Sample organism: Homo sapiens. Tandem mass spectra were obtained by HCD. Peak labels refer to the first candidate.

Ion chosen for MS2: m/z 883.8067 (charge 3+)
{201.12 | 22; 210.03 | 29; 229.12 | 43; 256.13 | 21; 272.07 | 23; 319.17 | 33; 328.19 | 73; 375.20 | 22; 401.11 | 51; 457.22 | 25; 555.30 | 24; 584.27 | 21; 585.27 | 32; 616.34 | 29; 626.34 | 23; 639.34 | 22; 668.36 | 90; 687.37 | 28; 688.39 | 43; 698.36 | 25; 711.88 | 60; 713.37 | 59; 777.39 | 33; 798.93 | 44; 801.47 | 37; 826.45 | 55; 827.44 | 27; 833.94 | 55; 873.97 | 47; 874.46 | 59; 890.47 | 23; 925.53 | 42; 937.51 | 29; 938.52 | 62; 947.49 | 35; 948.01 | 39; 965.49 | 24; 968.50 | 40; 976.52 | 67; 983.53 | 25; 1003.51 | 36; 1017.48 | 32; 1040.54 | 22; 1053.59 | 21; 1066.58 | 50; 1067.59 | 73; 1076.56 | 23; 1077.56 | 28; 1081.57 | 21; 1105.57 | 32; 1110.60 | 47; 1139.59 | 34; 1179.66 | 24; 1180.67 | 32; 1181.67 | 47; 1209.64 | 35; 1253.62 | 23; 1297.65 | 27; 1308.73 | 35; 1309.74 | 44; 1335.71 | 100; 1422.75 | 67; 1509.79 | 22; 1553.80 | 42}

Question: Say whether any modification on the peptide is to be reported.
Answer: None to report.

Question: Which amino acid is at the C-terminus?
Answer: Arginine, written R.

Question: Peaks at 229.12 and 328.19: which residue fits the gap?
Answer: Taking the difference yields 99.07, in agreement with valine (V), residue mass 99.07.

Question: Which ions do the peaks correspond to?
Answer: 201.12 = a2, 229.12 = b2, 319.17 = y3, 328.19 = b3, 555.30 = y5, 626.34 = y6, 639.34 = b6-H2O, 668.36 = y13²⁺, 711.88 = y14²⁺, 713.37 = y7, 777.39 = y15²⁺, 826.45 = y8, 833.94 = y16²⁺, 890.47 = y17²⁺, 925.53 = y9, 947.49 = y18²⁺, 983.53 = b9, 1040.54 = y20²⁺, 1053.59 = y10, 1110.60 = y11, 1209.64 = b23²⁺, 1297.65 = b12-NH3, 1335.71 = y13, 1422.75 = y14, 1553.80 = y15

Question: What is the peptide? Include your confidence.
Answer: LDVLESVNLLMSPQGQVLSAHVSGR
Certainty: 0.99
Runners-up: none in contention

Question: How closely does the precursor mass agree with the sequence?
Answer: The mass error is +1.0 ppm, as the calculated m/z is 883.8058.